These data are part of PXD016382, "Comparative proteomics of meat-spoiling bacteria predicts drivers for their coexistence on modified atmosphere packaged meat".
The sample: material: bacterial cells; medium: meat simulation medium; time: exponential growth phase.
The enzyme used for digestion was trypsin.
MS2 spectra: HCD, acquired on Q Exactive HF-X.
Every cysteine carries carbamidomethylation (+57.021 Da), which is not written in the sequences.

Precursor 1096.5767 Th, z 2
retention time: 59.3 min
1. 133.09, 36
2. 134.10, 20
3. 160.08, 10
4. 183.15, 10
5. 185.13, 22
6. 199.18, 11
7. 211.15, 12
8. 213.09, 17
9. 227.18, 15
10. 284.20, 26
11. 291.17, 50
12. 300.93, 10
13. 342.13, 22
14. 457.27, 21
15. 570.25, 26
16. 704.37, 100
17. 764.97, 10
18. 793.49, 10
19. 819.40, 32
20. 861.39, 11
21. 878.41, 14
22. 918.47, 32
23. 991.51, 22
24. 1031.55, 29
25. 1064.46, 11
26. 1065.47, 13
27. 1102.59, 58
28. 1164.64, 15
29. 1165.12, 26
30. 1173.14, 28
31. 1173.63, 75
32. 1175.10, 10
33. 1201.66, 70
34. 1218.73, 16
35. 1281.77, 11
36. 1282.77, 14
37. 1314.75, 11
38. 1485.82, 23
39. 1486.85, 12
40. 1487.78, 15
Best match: IAVMYEGNIVAIVDPETTTR 90%
PTMs: none | Theoretical neutral mass: 2191.1195 Da | Mass error: +8.8 ppm | Share of listed intensity explained: 49% | Bonds covered: 10 of 19 | Order not fixed by the main ion series: I1-A2, M4-E6, G7-N8, P15-R20
Fragment matches: 185.13: b2; 213.09: DP internal; 284.20: b3; 342.13: DPE internal; 704.37: y6; 819.40: y7; 861.39: b8-NH3; 918.47: y8; 991.51: b9; 1031.55: y9; 1102.59: y10; 1201.66: y11; 1314.75: y12; 1485.82: y14